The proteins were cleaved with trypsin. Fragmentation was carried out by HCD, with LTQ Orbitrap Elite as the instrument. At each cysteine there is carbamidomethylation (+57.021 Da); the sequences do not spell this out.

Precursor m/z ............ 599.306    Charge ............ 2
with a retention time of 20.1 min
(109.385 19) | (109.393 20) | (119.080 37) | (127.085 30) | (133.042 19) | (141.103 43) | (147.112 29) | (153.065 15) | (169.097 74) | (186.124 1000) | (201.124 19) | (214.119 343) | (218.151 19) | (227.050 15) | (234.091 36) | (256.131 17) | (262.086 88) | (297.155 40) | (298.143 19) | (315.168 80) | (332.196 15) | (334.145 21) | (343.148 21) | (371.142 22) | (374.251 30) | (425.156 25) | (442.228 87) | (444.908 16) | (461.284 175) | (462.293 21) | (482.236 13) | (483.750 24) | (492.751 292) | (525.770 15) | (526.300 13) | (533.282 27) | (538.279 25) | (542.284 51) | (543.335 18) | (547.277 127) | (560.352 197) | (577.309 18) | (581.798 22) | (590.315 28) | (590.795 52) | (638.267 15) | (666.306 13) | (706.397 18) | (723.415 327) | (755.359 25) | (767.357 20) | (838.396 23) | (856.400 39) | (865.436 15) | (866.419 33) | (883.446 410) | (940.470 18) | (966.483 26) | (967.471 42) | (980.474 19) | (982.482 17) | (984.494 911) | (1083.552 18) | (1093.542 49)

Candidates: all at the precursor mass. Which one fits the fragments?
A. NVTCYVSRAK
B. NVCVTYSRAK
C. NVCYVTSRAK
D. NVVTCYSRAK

Answer: A
Tally of matched b and y ions: 16 for A, 10 for B, 10 for C and 10 for D.

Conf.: high, 99%
Peak annotations: 147.112 [y(1)], 218.151 [y(2)], 374.251 [y(3)], 461.284 [y(4)], 560.352 [y(5)], 723.415 [y(6)], 883.446 [y(7)], 442.228 [y(7)^2], 984.494 [y(8)], 492.751 [y(8)^2], 1083.552 [y(9)], 542.284 [y(9)^2], 214.119 [b(2)], 315.168 [b(3)], 638.267 [b(5)], 980.474 [b(8)], 201.124 [y(2)-17], 706.397 [y(6)-17], 865.436 [y(7)-18], 866.419 [y(7)-17], 966.483 [y(8)-18], 967.471 [y(8)-17], 483.750 [y(8)-18^2], 533.282 [y(9)-18^2], 297.155 [b(3)-18], 298.143 [b(3)-17], 186.124 [a(2)], 590.795 [p-17^2], 234.091 [TC-28 internal], 262.086 [TC internal], 425.156 [TCY internal], 133.042 [imm(C(cam))], 462.293 [y(4) 13C]